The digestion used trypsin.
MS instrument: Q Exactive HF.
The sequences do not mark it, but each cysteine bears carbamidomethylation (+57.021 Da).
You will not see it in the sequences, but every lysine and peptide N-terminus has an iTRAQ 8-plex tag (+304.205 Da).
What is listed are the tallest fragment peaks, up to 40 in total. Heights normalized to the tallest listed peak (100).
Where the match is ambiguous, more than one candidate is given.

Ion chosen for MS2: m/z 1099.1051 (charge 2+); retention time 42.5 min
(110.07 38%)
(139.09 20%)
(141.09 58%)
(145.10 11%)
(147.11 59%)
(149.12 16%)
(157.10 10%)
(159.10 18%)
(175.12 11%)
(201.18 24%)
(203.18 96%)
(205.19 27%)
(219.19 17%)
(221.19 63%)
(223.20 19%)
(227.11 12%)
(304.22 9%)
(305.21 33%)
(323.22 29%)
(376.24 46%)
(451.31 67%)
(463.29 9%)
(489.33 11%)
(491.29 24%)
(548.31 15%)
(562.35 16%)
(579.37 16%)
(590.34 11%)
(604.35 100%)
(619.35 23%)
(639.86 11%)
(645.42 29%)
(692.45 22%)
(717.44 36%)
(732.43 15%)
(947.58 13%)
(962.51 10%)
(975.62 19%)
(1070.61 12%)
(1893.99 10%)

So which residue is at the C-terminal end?
Lysine (K).

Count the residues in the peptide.
Residues: 16.

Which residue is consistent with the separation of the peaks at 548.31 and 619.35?
Taking the difference yields 71.04, in agreement with alanine (A), residue mass 71.04.

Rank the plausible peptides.
WGALTEGGSSPSALQK
Chance of being right: 99%

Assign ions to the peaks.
{"451.31": "y1", "579.37": "y2", "692.45": "y3", "947.58": "y6", "491.29": "b1", "548.31": "b2", "619.35": "b3", "732.43": "b4", "962.51": "b6", "562.35": "y2-NH3", "463.29": "a1", "305.21": "whole tag"}

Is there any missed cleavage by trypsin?
No site was missed.

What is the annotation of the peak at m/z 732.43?
m/z 732.43 is b4: the first 4 residues (WGAL), charge 1+.